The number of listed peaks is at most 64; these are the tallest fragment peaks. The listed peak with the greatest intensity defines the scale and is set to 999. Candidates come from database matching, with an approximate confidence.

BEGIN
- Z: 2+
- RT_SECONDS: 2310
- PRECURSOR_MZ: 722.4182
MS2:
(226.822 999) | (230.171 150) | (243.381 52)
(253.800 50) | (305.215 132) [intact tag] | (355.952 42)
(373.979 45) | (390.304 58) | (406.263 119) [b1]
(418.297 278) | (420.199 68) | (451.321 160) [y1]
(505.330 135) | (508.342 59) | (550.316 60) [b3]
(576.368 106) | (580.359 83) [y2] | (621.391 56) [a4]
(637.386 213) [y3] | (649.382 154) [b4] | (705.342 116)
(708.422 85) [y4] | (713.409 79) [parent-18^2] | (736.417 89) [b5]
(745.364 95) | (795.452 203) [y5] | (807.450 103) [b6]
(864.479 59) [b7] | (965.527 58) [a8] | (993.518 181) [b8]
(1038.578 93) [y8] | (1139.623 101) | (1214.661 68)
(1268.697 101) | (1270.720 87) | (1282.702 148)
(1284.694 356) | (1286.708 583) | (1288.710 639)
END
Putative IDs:
* [TMTpro]-TGSVSAGEK[TMTpro]: 99%
Modifications: a TMTpro tag on the N-terminus and a TMTpro tag on K9
Calculated mass: 1442.8226 Da
Precursor error: -0.5 ppm
Cleavages seen: 7 of 8
Specificity: one end was not made by the enzyme
Order not shown by the fragments: G2-S3

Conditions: Protease used: trypsin. Source instrument: Orbitrap Fusion Lumos.